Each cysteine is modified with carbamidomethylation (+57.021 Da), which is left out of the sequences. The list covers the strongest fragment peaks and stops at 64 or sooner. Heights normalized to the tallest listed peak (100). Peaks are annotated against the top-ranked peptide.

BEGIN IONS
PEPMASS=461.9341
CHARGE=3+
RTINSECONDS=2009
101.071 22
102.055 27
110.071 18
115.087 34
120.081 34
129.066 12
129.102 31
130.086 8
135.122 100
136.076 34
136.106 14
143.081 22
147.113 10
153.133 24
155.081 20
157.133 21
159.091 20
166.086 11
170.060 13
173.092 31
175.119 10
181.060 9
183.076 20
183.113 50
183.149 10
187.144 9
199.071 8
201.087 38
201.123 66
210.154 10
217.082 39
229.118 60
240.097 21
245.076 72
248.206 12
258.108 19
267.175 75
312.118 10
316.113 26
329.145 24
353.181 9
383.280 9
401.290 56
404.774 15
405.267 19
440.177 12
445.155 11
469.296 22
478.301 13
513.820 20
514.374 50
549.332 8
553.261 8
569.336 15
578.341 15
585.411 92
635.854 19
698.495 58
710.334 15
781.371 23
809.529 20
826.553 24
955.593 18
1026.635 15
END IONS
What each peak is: [(153.13, "y1"), (210.15, "y2"), (267.18, "y3"), (401.29, "y4"), (514.37, "y5"), (585.41, "y6"), (698.50, "y7"), (826.55, "y8"), (955.59, "y9"), (478.30, "y9++"), (1026.64, "y10"), (513.82, "y10++"), (578.34, "y11++"), (635.85, "y12++"), (229.12, "b2"), (135.12, "y1-H2O"), (136.11, "y1-NH3"), (383.28, "y4-H2O"), (809.53, "y8-NH3"), (405.27, "y8-NH3++"), (469.30, "y9-H2O++"), (569.34, "y11-H2O++"), (781.37, "b7-H2O"), (201.12, "a2"), (173.09, "int. EA-CO"), (183.08, "int. EA-H2O"), (201.09, "int. EA"), (217.08, "int. DE-CO"), (240.10, "int. EQ-H2O"), (245.08, "int. DE"), (248.21, "int. LK[+6.0201]"), (258.11, "int. EQ"), (316.11, "int. DEA"), (329.15, "int. AEQ"), (445.16, "int. DEAE"), (101.07, "Q immonium"), (102.06, "E immonium")]
Plausible peptides:
1. LDEAEQLALK[+6.0201]GGK[+6.0201], probability 50%
2. LDEAEQIALK[+6.0201]GGK[+6.0201], probability 50%
The I/L forms fit the peaks equally well.
Precursor neutral mass: 1382.780 Da

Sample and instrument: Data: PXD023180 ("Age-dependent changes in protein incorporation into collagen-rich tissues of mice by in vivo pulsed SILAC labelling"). The origin of the sample is Mus musculus. The sample: treatment: pulsed SILAC heavy lysine diet. The proteins were cleaved with trypsin. MS/MS fragmentation: HCD.